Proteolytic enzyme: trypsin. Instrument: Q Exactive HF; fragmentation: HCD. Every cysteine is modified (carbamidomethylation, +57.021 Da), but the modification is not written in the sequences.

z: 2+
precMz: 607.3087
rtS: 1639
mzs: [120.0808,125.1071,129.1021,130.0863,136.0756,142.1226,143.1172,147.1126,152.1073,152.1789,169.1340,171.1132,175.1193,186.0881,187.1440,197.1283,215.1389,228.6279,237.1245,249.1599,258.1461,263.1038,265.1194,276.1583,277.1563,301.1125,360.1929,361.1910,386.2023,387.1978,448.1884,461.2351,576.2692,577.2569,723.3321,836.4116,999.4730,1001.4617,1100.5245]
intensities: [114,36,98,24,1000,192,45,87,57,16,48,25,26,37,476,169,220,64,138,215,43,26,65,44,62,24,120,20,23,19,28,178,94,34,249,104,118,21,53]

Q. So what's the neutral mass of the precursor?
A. Computed: 1212.603 Da. Method: (m/z − 1.00728) × 2.

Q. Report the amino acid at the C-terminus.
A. Lysine, i.e. K.

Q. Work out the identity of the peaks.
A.
- y1 +K, 147.1126
- y2 +E, 276.1583
- y4 +GQ, 461.2351
- y5 +D, 576.2692
- y6 +F, 723.3321
- y7 +I, 836.4116
- y8 +Y, 999.4730
- y9 +T, 1100.5245
- b2 +IT, 215.1389
- y1-H2O, 129.1021
- y1-NH3, 130.0863
- y2-H2O, 258.1461
- y3-H2O, 386.2023
- b2-H2O, 197.1283
- b3-H2O, 360.1929
- a2, 187.1440
- internal GQ, 186.0881
- internal TY-CO, 237.1245
- internal YI-CO, 249.1599
- internal FD, 263.1038
- internal TY, 265.1194
- internal YI, 277.1563
- internal DGQ, 301.1125
- Imm-F, 120.0808
- Imm-Y, 136.0756

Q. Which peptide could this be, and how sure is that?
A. ITYIFDGQEK
Reliability: 99%

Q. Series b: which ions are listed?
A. b2.